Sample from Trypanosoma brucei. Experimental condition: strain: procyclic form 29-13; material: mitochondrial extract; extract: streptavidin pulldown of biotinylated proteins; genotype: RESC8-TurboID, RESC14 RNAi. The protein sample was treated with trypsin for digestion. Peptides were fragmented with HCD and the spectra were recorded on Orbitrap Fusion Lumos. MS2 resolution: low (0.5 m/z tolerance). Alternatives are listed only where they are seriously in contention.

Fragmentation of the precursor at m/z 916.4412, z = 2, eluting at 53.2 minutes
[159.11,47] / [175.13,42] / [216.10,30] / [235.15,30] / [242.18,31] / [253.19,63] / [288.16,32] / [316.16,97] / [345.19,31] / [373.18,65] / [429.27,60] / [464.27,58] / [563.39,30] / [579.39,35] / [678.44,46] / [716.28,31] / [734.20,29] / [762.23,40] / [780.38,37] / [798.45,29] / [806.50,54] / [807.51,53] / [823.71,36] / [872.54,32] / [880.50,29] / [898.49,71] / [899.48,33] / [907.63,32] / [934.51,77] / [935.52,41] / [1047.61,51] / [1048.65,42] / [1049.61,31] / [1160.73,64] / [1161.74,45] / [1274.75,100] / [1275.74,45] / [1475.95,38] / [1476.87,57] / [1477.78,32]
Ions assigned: y11 1274.75, y6 678.44, y11+i 1275.74, y1 175.13, parent-18^2 907.63, y9 1049.61, y5 563.39
Leading candidate: GKPDC[+57.0215]PQEIEDFLAGR
Certainty: 90%
Mods: carbamidomethylation on C5 | Formula: C78H122N22O27S | Precursor error: +5.9 ppm | Cleavages seen: 5 of 15 | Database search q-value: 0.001 | Source protein: C-CAP/cofactor C-like domain-containing protein (Tb10.61.2870, Q388J8) | Location: 338-353 | Observed mass: 1830.868 Da | Order taken from the database: G1-C5, P6-Q7, E8-E10, F12-G15